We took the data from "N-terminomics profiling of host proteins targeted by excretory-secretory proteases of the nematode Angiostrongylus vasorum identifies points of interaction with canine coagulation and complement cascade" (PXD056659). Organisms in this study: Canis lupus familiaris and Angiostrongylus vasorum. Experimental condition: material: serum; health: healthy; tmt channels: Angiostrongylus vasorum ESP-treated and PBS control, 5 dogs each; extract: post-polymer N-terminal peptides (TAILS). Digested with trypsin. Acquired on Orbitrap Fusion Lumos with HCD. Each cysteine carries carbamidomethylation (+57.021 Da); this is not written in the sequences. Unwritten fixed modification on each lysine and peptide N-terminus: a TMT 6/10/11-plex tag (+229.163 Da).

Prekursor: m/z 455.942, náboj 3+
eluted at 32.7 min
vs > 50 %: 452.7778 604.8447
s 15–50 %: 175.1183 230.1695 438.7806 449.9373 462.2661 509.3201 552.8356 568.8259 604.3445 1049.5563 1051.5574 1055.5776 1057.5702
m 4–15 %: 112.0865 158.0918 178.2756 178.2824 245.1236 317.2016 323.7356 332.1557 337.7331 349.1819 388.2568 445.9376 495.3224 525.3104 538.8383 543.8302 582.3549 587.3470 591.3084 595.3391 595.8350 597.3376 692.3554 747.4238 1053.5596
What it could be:
  SKTELSSR, 99%
Modified residues: only the fixed ones
Theoretical neutral mass: 1364.8029 Da
Cleavages seen: 7 of 7
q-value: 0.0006
Precursor neutral mass: 1364.804 Da
Cleavage: one end was not made by the enzyme
Stretches of unproven order: none
Peak assignments: {"175.1183": "y1", "349.1819": "y3", "462.2661": "y4", "591.3084": "y5", "692.3554": "y6", "525.3104": "y7(2+)", "317.2016": "b1", "337.7331": "b2(2+)", "388.2568": "b3(2+)", "452.7778": "b4(2+)", "509.3201": "b5(2+)", "552.8356": "b6(2+)", "158.0918": "y1-NH3", "245.1236": "y2-NH3", "332.1557": "y3-NH3", "543.8302": "b6-H2O(2+)", "587.3470": "b7-H2O(2+)", "449.9373": "parent-H2O(3+)", "112.0865": "imm(R-NH3)", "230.1695": "intact tag"}